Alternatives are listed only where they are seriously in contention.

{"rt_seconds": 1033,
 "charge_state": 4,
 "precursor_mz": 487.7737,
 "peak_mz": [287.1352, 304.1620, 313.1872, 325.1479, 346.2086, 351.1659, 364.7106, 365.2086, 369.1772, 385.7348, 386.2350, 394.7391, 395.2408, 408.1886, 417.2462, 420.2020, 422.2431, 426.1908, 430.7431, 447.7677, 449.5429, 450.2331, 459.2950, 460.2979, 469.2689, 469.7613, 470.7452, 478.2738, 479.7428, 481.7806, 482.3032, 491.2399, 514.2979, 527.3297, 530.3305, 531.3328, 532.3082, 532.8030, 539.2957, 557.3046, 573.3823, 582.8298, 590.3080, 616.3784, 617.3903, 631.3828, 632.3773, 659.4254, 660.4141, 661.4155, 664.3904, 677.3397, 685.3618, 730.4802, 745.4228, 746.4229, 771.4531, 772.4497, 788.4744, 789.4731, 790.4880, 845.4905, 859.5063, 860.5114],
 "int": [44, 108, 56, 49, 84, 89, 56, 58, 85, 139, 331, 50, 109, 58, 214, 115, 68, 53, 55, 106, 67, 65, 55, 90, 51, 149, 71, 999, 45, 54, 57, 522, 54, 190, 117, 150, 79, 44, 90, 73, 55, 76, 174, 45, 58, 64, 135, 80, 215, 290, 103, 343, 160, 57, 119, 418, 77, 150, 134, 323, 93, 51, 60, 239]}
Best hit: RLEGTQVTTNALHPGVVR
Posterior probability: 0.90
Formula: C83H142N28O26
Theoretical neutral mass: 1947.0650 Da
Precursor error: +0.4 ppm
Share of listed intensity explained: 10%
Cleavages seen: 7 of 17
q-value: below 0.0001
Protein match: Oxidoreductase, short chain dehydrogenase/reductase family (MXAN_0865, Q1DDZ7)
Residues: 181-198
Organism: Myxococcus xanthus
Neutral mass: 1947.066 Da
Fragment assignments:
- y5, 527.3297
- y6, 664.3904
- y9++, 481.7806
- y10++, 532.3082
- y11++, 582.8298
- b5, 557.3046
- b6, 685.3618
- b5-H2O, 539.2957

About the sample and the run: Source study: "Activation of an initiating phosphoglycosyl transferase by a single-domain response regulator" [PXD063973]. The sample derives from Myxococcus xanthus DK 1622. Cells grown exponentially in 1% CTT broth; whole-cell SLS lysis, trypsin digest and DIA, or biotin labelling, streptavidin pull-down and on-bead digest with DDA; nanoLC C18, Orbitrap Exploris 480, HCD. Sample details: strain: DK1622 background; material: cells. Enzyme used for proteolysis: trypsin. Instrument: Orbitrap Exploris 480 (fragmentation by HCD).